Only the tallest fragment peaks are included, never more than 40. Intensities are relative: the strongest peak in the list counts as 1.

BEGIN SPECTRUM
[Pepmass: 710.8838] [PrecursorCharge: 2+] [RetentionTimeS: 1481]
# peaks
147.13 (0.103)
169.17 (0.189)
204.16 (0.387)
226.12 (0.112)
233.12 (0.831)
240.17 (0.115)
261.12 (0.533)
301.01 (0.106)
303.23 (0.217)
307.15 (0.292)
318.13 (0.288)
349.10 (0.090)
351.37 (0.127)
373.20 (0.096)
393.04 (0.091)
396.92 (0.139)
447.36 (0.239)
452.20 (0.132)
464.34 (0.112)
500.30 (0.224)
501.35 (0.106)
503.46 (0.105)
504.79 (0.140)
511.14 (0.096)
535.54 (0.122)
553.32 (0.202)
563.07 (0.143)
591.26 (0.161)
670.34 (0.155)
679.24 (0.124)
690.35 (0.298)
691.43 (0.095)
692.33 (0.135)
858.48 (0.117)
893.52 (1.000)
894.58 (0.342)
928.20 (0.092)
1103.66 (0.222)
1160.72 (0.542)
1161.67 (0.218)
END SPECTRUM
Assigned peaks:
147.13 y1 +K
204.16 y2 +G
303.23 y3 +V
553.32 y5 +HI
893.52 y8 +PQD
447.36 y8++
1103.66 y10 +PI
1160.72 y11 +G
261.12 b2 +M[+15.9949]I
318.13 b3 +G
503.46 b9++
233.12 a2
500.30 a5
894.58 y8 M+1
1161.67 y11 M+1
Interpretation: M[+15.9949]IGPIPQDHIVGK
Match confidence: 99%
Formula: C63H105N17O18S
Precursor mass error: -1.0 ppm
Explained intensity: 62%
Backbone bonds with an ion: 8 of 12
Taxon: Ruminiclostridium cellulolyticum
Neutral mass: 1419.753 Da

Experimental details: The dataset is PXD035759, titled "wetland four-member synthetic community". Experimental condition: organism: Ruminiclostridium cellulolyticum + Desulfovibrio vulgaris + Methanospirillum hungatei + Methanosaeta concilii; strain: H10 + Hildenborough + JF-1 + GP6; material: cells (quad-culture cell pellet); medium: modified VM medium with 10 g/L cellulose. Protease for the digest: trypsin. Instrument = LTQ Orbitrap Elite; fragmentation = HCD. Fragment masses are of low resolution, good to about 0.5 m/z.